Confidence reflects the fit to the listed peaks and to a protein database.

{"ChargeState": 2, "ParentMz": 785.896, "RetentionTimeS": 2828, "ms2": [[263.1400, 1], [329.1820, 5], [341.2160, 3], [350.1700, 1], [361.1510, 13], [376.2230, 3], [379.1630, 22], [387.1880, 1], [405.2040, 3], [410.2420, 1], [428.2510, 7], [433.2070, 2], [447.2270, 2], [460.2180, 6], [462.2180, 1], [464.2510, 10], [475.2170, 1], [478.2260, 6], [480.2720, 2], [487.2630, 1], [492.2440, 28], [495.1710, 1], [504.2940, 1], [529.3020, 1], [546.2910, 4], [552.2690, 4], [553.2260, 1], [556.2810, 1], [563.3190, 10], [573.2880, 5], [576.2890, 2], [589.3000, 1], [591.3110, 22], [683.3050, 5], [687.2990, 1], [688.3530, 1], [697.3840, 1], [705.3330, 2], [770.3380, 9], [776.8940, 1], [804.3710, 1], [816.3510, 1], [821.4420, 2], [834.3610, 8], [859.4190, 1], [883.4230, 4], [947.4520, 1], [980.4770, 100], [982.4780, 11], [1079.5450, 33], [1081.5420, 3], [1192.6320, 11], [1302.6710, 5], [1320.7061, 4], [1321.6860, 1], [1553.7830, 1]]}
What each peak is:
- 405.2040: y3
- 552.2690: y4
- 683.3050: y5
- 770.3380: y6
- 883.4230: y7
- 980.4770: y8
- 1079.5450: y9
- 1192.6320: y10
- 1320.7061: y11
- 379.1630: b3
- 492.2440: b4
- 591.3110: b5
- 688.3530: b6
- 387.1880: y3-H2O
- 433.2070: y7-H2O 2+
- 1302.6710: y11-H2O
- 361.1510: b3-H2O
- 475.2170: b4-NH3
- 464.2510: a4
- 563.3190: a5
- 776.8940: parent-H2O 2+
- 329.1820: internal-SQI
- 341.2160: internal-QIV
- 428.2510: internal-SQIV
- 576.2890: internal-PISMF
- 705.3330: internal-PISMFE
Putative IDs:
1. YSQIVPISMFEEK: confident, 99%
Mods: none; Share of listed intensity explained: 81%; Bonds covered: 9 of 12; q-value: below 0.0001; Observed mass: 1569.777 Da; Residues the ladder does not order: Y1-S2, E11-K13

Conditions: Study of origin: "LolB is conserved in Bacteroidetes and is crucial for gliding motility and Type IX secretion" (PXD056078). Taxon: Flavobacterium johnsoniae. Peptides were produced with trypsin as the protease. Acquisition instrument: timsTOF Pro.